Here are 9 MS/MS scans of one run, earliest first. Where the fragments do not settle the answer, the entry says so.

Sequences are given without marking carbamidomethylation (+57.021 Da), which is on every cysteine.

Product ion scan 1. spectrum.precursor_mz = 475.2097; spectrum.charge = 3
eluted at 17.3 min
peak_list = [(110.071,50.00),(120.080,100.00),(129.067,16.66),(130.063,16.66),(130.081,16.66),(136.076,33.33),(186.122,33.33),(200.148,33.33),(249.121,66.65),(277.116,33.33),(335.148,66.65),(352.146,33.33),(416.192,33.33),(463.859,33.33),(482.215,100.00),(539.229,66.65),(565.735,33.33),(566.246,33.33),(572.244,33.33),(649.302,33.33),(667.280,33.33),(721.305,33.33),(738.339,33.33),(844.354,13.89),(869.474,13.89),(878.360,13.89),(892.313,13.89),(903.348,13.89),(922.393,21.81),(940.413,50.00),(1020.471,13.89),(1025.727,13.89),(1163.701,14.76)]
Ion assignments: F immonium at 120.080, y3 at 482.215, a2 at 249.121, y2 at 335.148, H immonium at 110.071, b2 at 277.116, y9-NH3++ at 565.735, b5 at 572.244, y5-NH3 at 721.305, y5 at 738.339, y7-NH3 at 922.393
Possible sequences:
- FEAHSNQQFCR [0.80]

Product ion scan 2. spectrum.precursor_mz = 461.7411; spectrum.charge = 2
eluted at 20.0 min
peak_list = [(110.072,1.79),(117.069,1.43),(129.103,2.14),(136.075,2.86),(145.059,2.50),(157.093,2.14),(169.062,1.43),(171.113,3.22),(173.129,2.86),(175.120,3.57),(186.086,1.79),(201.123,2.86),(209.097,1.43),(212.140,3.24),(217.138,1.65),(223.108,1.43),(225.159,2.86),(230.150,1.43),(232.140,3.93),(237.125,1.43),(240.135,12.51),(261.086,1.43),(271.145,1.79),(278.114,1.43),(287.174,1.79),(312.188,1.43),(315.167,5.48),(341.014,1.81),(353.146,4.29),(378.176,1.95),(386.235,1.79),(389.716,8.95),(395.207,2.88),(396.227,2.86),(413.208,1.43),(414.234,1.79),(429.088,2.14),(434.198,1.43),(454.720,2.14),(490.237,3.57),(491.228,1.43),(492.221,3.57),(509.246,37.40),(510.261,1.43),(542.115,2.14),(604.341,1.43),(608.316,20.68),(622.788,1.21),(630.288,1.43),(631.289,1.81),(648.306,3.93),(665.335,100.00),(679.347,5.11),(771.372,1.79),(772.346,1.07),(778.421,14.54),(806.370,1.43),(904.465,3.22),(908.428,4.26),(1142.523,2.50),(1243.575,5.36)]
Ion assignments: y4 at 509.246, y5 at 608.316, b3 at 315.167, y2 at 232.140, y1 at 175.120, y4-NH3 at 492.221, y3 at 395.207, Y immonium at 136.075, b4-H2O at 396.227, y3-NH3 at 378.176, a3 at 287.174, b4 at 414.234
Possible sequences:
- TNVVNYGR [0.85]
Monoisotopic mass: 921.4668 Da

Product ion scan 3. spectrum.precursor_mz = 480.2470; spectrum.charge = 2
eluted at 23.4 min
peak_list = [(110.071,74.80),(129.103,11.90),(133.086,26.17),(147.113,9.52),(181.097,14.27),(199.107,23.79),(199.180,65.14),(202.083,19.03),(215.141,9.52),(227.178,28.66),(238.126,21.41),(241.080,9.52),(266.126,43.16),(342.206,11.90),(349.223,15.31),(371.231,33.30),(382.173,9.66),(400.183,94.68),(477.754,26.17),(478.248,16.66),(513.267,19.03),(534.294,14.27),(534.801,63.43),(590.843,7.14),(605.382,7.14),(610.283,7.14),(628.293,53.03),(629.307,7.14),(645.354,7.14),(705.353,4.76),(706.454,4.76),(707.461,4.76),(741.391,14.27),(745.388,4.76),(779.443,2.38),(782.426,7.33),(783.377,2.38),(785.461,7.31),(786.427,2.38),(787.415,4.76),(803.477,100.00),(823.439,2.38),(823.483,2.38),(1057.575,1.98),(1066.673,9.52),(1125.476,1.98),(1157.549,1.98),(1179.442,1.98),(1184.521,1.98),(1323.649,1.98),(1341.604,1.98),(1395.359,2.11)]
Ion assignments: none made
Possible sequences: not identified

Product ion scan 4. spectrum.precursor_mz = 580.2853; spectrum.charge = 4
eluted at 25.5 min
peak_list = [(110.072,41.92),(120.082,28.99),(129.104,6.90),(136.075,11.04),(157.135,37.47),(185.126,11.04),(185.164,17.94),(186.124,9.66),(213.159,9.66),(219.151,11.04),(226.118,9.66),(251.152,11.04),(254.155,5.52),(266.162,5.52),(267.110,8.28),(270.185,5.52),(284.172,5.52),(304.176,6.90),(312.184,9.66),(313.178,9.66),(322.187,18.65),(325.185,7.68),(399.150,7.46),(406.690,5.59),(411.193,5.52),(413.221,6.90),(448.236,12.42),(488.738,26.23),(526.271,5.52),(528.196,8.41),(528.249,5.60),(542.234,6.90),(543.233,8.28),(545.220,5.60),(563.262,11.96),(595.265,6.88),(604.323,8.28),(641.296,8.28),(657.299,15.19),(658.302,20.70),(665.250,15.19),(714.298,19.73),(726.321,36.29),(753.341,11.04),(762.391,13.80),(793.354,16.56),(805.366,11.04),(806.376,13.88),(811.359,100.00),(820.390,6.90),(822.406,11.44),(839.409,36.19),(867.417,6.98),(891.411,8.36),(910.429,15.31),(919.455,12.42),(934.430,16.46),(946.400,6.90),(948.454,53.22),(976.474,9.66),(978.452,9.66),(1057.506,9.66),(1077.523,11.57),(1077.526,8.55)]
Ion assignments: y7 at 811.359, H immonium at 110.072, a2 at 157.135, F immonium at 120.082, y6 at 714.298, y7-H2O at 793.354, y8 at 910.429, internal-PGEDEH at 665.250, b9-H2O at 919.455, b20-H2O++ at 1077.523, b16-H2O++ at 822.406, b2 at 185.126, y9 at 1057.506, internal-PGEDE at 528.196, b4-H2O at 325.185, internal-PGED at 399.150, y1-H2O at 129.104, y3 at 413.221, internal-PLHSC at 595.265, y4 at 528.249, b3-H2O at 254.155, y2-H2O at 266.162, y2 at 284.172
Possible sequences:
- ALSAPLHSCPQVFVPGEDEHK [0.90]
Monoisotopic mass: 2317.1161 Da

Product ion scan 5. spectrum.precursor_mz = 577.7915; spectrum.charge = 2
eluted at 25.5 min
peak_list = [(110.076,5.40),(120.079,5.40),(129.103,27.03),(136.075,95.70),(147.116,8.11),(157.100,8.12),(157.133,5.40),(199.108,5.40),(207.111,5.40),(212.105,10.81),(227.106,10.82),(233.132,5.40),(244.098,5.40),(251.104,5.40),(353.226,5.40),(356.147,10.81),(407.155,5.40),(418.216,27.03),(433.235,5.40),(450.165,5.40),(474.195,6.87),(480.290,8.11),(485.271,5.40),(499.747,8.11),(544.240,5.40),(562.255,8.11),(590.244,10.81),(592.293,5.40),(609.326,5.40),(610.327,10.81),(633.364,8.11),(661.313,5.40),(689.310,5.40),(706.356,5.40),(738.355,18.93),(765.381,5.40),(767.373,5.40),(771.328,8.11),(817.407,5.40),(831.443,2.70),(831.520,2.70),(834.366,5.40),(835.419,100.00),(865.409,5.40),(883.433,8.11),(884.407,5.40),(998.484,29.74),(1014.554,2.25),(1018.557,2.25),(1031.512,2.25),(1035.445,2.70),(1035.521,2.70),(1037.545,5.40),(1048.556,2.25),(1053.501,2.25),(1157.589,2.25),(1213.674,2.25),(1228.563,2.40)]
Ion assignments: y7 at 835.419, Y immonium at 136.075, y8 at 998.484, a2 at 129.103, y7++ at 418.216, y6 at 738.355, internal-PEE at 356.147, internal-PEESF at 590.244, b2 at 157.100, y1 at 147.116, y4 at 480.290, y8++ at 499.747, F immonium at 120.079, y5-NH3 at 592.293, y5 at 609.326, y7-H2O at 817.407
Possible sequences:
- GVYPEESFVK [0.90]
Monoisotopic mass: 1153.5655 Da

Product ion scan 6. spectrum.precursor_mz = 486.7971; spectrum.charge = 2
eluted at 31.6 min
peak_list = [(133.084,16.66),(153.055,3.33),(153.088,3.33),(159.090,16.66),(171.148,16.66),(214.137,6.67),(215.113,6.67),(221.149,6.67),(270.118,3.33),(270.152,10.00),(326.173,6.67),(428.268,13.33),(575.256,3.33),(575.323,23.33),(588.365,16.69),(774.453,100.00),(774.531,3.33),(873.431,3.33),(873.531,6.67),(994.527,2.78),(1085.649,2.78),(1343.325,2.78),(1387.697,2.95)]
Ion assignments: y6 at 774.453, y5 at 588.365, W immonium at 159.090, a2 at 171.148, y7 at 873.531
Possible sequences:
- VVWTLNLK [0.70]

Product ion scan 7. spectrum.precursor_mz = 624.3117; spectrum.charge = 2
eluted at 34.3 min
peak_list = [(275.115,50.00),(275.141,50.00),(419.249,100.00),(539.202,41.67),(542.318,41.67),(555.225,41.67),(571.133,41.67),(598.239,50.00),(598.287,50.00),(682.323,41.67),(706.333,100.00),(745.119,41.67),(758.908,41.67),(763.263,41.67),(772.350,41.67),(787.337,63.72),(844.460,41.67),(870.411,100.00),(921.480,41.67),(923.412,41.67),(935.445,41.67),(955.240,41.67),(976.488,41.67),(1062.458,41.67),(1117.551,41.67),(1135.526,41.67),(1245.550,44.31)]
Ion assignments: none made
Possible sequences: no peptide assigned

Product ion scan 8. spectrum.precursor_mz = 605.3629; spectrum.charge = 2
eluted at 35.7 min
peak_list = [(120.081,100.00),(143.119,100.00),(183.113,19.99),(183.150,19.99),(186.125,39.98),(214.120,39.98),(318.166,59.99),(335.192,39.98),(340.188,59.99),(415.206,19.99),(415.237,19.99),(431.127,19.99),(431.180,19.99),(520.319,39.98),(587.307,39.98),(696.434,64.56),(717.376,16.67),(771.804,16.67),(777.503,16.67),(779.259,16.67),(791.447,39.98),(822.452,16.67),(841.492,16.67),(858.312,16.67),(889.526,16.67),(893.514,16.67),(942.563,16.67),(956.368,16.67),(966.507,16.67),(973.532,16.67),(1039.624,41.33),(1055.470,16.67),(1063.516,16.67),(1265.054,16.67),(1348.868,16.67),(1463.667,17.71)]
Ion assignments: none made
Possible sequences: unidentified

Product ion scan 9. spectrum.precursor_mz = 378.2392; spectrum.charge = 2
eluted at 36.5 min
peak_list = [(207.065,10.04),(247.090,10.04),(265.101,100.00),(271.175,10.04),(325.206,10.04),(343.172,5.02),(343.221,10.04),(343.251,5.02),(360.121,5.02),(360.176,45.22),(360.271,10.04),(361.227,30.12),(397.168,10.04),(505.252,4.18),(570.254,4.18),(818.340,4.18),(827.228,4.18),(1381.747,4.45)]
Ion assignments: none made
Possible sequences: no peptide assigned

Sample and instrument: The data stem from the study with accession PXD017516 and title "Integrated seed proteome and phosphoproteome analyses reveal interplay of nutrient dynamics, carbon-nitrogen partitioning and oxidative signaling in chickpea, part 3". The sample was taken from Cicer arietinum. Phosphoproteome study of chickpea seeds across three sequential developmental phases (nutrient synthesis, accumulation and utilization), spanning the photoheterotrophic developing seed to mature and germinating seeds. TiO2-enriched phosphopeptides from each phase were analysed in triplicate. Phenol extraction with methanolic ammonium acetate precipitation, TFE-based in-solution trypsin digestion, TiO2 phosphopeptide enrichment; LC-MS/MS on TripleTOF 6600. The peptides result from digestion with trypsin. Mass spectrometer used: TripleTOF 6600.